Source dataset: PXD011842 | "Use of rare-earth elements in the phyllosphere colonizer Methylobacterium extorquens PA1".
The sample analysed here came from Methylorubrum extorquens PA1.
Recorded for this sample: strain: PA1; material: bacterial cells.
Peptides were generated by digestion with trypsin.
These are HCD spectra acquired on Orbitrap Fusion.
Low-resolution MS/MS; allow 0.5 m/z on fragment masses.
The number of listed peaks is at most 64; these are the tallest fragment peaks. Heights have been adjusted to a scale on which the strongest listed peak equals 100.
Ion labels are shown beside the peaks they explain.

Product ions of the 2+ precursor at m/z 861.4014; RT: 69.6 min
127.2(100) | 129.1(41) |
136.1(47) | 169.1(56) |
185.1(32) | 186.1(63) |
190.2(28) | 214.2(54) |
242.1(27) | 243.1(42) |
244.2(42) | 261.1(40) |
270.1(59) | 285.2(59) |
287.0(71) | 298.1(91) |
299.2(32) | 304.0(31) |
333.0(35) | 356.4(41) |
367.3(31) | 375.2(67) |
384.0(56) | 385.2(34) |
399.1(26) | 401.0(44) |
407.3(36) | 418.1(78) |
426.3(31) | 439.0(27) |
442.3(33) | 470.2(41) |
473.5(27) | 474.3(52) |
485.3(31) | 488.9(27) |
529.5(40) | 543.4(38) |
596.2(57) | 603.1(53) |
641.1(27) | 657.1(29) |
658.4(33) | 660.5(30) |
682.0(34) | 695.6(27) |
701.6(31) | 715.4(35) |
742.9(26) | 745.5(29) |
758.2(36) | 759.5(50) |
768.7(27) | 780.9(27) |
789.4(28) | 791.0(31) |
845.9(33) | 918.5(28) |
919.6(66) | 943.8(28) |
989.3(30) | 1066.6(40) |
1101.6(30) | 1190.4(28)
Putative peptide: no peptide assigned
Neutral mass: 1720.788 Da